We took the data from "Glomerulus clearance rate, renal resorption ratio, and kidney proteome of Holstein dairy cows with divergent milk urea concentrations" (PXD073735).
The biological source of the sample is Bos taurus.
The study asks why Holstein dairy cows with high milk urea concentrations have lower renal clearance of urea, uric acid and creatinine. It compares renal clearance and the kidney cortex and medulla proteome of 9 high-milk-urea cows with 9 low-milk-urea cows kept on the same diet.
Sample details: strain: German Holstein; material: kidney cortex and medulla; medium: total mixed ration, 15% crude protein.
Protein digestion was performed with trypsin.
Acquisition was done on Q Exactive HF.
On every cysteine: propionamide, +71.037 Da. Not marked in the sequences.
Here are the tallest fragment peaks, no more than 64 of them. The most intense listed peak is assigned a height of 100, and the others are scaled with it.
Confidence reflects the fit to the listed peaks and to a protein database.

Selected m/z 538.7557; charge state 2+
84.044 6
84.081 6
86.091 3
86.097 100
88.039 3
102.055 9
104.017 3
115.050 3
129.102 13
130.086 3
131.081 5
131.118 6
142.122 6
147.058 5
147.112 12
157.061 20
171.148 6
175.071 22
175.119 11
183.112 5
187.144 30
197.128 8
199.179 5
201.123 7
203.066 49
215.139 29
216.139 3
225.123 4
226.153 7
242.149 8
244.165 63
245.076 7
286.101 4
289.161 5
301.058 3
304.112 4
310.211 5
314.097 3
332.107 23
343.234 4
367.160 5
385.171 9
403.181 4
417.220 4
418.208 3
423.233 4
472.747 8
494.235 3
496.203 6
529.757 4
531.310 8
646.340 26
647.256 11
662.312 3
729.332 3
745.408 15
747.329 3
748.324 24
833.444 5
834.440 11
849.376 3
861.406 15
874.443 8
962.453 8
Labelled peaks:
| m/z | ion |
|---|---|
| 147.112 | y1 +K |
| 244.165 | y2 +P |
| 343.234 | y3 +V |
| 531.310 | y5 +ST |
| 646.340 | y6 +D |
| 745.408 | y7 +V |
| 874.443 | y8 +E |
| 203.066 | b2 +SD |
| 332.107 | b3 +E |
| 129.102 | y1-H2O |
| 130.086 | y1-NH3 |
| 226.153 | y2-H2O |
| 314.097 | b3-H2O |
| 175.071 | a2 |
| 304.112 | a3 |
| 529.757 | precursor-H2O++ |
| 403.181 | internal VDST |
| 84.044 | imm. E-H2O |
| 84.081 | imm. K-NH3 |
| 88.039 | imm. D |
| 102.055 | imm. E |
Peptide candidates:
1) SDEVDSTVPK - 0.90
PTMs: none
Chemical formula: C44H73N11O20
Monoisotopic mass: 1075.5033 Da
Error: -6.0 ppm
Bond coverage: 7 of 9
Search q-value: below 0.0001
From protein: RAB11-binding protein RELCH (RELCH, A0A3Q1M6S1)
Protein positions: 437-446
Protein's organism: Bos taurus
Order not fixed by the main ion series: S1-D2, S6-T7